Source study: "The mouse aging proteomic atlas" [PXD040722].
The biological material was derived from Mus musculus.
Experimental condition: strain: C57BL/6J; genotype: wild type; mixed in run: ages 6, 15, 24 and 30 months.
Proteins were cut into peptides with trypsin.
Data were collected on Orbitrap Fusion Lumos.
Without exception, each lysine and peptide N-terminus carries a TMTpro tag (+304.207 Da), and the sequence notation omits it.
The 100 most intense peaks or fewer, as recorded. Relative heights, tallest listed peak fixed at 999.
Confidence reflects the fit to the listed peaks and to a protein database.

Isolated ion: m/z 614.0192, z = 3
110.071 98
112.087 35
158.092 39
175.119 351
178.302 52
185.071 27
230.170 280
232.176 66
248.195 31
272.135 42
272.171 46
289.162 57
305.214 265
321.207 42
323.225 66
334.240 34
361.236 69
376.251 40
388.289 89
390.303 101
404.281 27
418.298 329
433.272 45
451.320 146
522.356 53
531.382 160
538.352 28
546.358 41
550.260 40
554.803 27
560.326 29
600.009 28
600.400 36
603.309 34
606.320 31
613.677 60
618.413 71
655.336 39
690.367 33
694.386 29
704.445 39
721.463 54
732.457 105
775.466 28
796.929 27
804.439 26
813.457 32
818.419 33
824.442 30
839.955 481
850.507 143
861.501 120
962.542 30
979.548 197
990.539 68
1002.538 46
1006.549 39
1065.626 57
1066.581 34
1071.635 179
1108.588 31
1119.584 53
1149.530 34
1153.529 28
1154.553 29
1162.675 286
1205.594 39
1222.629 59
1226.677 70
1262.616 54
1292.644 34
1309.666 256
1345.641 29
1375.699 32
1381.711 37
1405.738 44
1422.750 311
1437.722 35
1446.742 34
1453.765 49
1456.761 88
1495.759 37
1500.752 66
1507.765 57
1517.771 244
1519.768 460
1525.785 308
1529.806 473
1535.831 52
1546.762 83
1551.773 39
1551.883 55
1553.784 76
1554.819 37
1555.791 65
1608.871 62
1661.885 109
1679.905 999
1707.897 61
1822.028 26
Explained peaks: 175.119 [y1] | 289.162 [y2] | 721.463 [y3] | 361.236 [y3^2] | 850.507 [y4] | 979.548 [y5] | 1108.588 [y6] | 554.803 [y6^2] | 1222.629 [y7] | 1309.666 [y8] | 655.336 [y8^2] | 1422.750 [y9] | 418.298 [b1] | 531.382 [b2] | 618.413 [b3] | 732.457 [b4] | 861.501 [b5] | 990.539 [b6] | 1119.584 [b7] | 1551.883 [b8] | 158.092 [y1-NH3] | 272.135 [y2-NH3] | 603.309 [y7-NH3^2] | 1292.644 [y8-NH3] | 600.400 [b3-H2O] | 390.303 [a1] | 962.542 [a6] | 112.087 [Imm-R-NH3] | 305.214 [cleaved tag]
Suggested sequence: LLSNEEEKNR
Probability: 0.99
Mods: only the fixed ones | Error: +0.6 ppm | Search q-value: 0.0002 | From protein: Cyclin-G-associated kinase (Gak, Q99KY4) | Organism: Mus musculus | Residues whose order the peaks leave open: none